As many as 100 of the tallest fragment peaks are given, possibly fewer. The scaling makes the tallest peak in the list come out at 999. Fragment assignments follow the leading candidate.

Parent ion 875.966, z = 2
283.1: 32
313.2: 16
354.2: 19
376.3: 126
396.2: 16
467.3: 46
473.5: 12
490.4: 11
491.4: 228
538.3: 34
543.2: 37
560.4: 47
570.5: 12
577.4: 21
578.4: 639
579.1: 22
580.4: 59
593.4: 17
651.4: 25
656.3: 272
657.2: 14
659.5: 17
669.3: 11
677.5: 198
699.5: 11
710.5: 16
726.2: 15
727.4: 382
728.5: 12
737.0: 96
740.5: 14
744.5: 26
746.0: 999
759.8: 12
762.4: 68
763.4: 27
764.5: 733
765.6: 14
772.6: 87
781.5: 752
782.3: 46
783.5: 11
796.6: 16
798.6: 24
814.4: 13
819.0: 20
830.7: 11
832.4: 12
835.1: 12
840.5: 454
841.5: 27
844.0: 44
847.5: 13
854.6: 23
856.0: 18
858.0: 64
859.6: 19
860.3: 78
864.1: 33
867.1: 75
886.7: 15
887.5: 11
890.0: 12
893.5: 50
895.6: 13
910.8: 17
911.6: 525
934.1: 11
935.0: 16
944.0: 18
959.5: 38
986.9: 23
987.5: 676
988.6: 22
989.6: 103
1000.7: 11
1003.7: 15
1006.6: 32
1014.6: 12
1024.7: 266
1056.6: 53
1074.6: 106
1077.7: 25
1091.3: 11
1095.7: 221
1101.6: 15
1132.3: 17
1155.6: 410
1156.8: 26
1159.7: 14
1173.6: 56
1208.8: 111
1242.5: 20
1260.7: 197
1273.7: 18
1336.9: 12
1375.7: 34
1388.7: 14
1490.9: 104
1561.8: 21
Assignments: {"y12++": 746.0, "y13++": 781.5, "y5": 764.5, "b9": 987.5, "y3": 578.4, "y6": 911.6, "b8": 840.5, "b11-H2O": 1155.6, "b7": 727.4, "b6": 656.3, "y7": 1024.7, "y2": 491.4, "y8": 1095.7, "y4": 677.5, "b12": 1260.7, "y1": 376.3, "y9": 1208.8, "b10": 1074.6, "y12": 1490.9, "y12-H2O++": 737.0, "y13-H2O++": 772.6, "p-H2O++": 867.1, "b11": 1173.6, "b10-H2O": 1056.6, "y6-H2O": 893.5, "y3-H2O": 560.4, "a9": 959.5, "b5": 543.2, "b13": 1375.7, "y7-H2O": 1006.6, "b8 iso1": 841.5, "b11-H2O iso1": 1156.8, "y8-H2O": 1077.7, "b9 iso1": 988.6, "y13": 1561.8, "y5 iso1": 765.6, "b6 iso1": 657.2, "b7 iso1": 728.5}
Candidates, best first:
- (ac)-M(ox)APGQLALFSVSDK(tmt) (prob. 99%)
Calculated mass: 1749.9174 Da
Intensity explained: 85%
Cleavages seen: 11 of 13
Measured neutral mass: 1749.917 Da

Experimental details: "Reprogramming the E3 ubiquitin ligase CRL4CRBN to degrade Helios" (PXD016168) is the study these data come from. Derived from Homo sapiens. Conditions of this sample: run type: fraction series; strain: Jurkat; material: cells; health: T-cell acute lymphoblastic leukemia cell line; time: 4 hours; tmt channels: vehicle (DMSO) x3, ALV1 1 µM, ALV2 1 µM; fraction: 9. Enzyme: trypsin. Instrument = Orbitrap Fusion Lumos; fragmentation = CID. Fragment masses are of low resolution, good to about 0.5 m/z.